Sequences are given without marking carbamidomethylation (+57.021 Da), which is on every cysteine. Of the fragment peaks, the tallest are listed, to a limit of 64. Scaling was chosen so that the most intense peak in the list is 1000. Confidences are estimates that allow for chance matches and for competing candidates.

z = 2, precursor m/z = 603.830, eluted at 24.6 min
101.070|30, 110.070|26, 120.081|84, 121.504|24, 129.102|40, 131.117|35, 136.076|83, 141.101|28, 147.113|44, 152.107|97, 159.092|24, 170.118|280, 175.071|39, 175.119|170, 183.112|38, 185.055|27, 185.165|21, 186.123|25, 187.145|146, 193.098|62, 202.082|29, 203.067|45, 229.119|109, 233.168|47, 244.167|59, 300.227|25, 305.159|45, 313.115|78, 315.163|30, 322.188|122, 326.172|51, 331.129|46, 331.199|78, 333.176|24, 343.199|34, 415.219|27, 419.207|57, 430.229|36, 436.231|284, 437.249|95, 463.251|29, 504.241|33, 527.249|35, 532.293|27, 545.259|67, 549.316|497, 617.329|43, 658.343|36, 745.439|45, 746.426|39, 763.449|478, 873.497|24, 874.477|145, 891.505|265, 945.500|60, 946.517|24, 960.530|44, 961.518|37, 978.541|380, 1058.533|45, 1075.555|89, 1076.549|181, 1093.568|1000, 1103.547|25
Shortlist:
* IDSQK[hydroxyisobutyryl]LNFR [90%]
PTMs: hydroxyisobutyrylation on K5; Formula: C53H87N15O17; Calculated monoisotopic mass: 1205.6404 Da; Explained intensity: 71%; Cleavages seen: 8 of 8; Order not fixed by the main ion series: none
Peak identities:
101.070: immonium Q
120.081: immonium F
175.071: internal DS-CO
175.119: y1
185.055: internal DS-H2O
203.067: internal DS
229.119: b2
305.159: y2-NH3
313.115: internal DSQ-H2O
322.188: y2
331.129: internal DSQ
343.199: internal QK[hydroxyisobutyryl]
419.207: y3-NH3
430.229: internal SQK[hydroxyisobutyryl]
436.231: y3
532.293: y4-NH3
545.259: internal DSQK[hydroxyisobutyryl]
549.316: y4
658.343: b5
746.426: y5-NH3
763.449: y5
874.477: y6-NH3
891.505: y6
960.530: y7-H2O
961.518: y7-NH3
978.541: y7
1075.555: y8-H2O
1076.549: y8-NH3
1093.568: y8

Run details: In terms of species, the sample is from Mus musculus. Peptides were produced with trypsin as the protease. Acquisition details: instrument Q Exactive Plus, fragmentation HCD.